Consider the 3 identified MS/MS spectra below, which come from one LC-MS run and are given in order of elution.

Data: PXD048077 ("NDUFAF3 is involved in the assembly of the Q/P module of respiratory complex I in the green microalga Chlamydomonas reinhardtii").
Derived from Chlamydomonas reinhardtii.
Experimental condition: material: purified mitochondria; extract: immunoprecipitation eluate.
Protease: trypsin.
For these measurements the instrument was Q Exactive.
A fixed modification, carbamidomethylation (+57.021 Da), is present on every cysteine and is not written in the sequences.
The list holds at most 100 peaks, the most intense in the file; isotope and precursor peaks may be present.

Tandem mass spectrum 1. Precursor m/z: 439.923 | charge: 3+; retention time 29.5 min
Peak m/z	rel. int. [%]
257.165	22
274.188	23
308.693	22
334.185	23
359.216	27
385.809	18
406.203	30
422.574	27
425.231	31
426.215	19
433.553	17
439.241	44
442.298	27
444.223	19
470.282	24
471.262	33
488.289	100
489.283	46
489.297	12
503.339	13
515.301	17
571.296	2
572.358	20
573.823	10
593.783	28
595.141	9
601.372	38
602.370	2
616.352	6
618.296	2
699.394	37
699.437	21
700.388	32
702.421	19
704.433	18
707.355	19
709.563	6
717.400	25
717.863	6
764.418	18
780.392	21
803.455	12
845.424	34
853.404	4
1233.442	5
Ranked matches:
1. KVMGVTTLDVVR | almost certain, 99%
Mods: none
Share of listed intensity explained: 40%
Backbone bonds with an ion: 6 of 11
Ion assignments: y4 at 488.289, y5 at 601.372, b7-18 at 699.394, y4-17 at 471.262, b3 at 359.216, b7 at 717.400, y4-18 at 470.282, y2 at 274.188, y2-17 at 257.165, y6 at 702.421, b5 at 515.301, y4 M+1 at 489.297, y7 at 803.455, b6 at 616.352, y5 M+1 at 602.370

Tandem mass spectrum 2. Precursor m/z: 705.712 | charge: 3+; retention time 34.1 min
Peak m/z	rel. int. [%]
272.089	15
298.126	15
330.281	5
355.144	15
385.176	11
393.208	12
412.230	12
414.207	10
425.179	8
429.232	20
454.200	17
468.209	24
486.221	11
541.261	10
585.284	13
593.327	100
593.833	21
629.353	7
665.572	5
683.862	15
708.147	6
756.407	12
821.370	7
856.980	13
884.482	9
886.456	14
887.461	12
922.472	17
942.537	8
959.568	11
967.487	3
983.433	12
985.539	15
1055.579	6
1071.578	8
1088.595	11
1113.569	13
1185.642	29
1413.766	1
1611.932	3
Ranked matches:
1. SDSLTVVEVPEGVDSNKIVK | highly likely, 90%
Mods: none
Share of listed intensity explained: 45%
Backbone bonds with an ion: 5 of 19
Ion assignments: y11(2+) at 593.327, y11 at 1185.642, y11(2+) M+1 at 593.833, b3-18 at 272.089, b6-18 at 585.284, y16(2+) at 856.980, y9 at 959.568, y10 at 1088.595, b4-18 at 385.176, b5-18 at 486.221, y9-17 at 942.537, y10-17 at 1071.578, y13 at 1413.766

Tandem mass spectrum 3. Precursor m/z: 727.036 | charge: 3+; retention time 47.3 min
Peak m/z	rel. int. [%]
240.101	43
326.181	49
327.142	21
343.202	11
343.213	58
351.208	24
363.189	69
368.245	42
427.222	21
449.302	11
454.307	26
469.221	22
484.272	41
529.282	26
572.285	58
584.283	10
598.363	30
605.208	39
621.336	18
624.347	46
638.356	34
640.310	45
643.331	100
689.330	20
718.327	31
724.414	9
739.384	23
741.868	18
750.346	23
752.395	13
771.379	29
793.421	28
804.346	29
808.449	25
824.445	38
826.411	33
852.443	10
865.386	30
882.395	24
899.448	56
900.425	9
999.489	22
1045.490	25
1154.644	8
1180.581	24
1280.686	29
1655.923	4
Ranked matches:
1. LADAWPAVLDGAVEQAGGDPAR | highly likely, 90%
Mods: none
Share of listed intensity explained: 26%
Backbone bonds with an ion: 7 of 21
Protein match: Uncharacterized protein (CHLRE_01g017650v5, A0A2K3E5X9)
Ion assignments: y7 at 643.331, y3 at 343.213, y6 at 572.285, y3-17 at 326.181, b8 at 824.445, y8 at 771.379, y10 at 999.489, y9 at 900.425